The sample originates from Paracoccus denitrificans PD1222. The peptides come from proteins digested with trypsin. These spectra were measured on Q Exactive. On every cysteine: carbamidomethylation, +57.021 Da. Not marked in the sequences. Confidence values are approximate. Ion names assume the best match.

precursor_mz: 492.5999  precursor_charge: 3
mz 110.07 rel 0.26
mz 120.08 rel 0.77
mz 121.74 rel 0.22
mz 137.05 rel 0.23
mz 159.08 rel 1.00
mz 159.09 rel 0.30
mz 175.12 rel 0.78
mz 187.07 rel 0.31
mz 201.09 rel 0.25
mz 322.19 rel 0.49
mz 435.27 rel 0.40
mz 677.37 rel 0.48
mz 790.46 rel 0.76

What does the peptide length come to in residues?
Length: 13 residues.

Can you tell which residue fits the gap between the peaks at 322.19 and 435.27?
They sit 113.08 apart, and that matches leucine or isoleucine (L/I) (residue mass 113.08).

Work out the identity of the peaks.
y1 175.12, y2 322.19, y3 435.27, y5 677.37, y6 790.46, b2 187.07, a2 159.08, int AE 201.09, imm. F 120.08

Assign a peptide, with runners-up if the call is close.
DATAEVVLNQLFR
Match confidence: confident
Other candidates: n/a

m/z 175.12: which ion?
mz=175.12; ion=y1; description=the last residue (R), charge 1+

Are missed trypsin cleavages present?
Missed cleavages: none.